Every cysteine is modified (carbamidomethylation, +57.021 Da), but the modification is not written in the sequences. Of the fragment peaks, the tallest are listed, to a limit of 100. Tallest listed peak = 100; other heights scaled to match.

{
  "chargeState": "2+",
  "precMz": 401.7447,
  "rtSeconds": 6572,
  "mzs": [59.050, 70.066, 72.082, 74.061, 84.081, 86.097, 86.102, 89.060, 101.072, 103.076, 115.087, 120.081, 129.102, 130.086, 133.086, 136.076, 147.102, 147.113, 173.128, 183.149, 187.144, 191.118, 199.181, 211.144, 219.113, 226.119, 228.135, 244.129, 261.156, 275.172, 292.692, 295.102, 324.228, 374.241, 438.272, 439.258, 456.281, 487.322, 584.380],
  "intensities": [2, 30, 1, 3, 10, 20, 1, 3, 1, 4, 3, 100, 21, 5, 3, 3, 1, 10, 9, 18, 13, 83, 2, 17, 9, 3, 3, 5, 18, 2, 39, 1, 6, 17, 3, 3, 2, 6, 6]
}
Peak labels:
147.113 y_1
261.156 y_2
374.241 y_3
487.322 y_4
584.380 y_5
292.692 y_5++
219.113 b_2
129.102 y_1-H2O
130.086 y_1-NH3
244.129 y_2-NH3
191.118 a_2
183.149 internal PL-CO
211.144 internal PL
228.135 internal LN
324.228 internal PLL
438.272 internal PLLN
70.066 Imm-P
84.081 Imm-K-NH3
86.097 Imm-L/I
120.081 Imm-F
Peptide: AFPLLNK
How sure: firm
Mass error: -0.0 ppm
Intensity explained: 88%
Bond coverage: 5 of 6
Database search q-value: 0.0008
Measured neutral mass: 801.475 Da
Order not fixed by the main ion series: A1-F2

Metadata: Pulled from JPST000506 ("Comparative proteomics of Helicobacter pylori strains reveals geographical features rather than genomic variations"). Experimental condition: organism: Helicobacter pylori. The protease here was trypsin.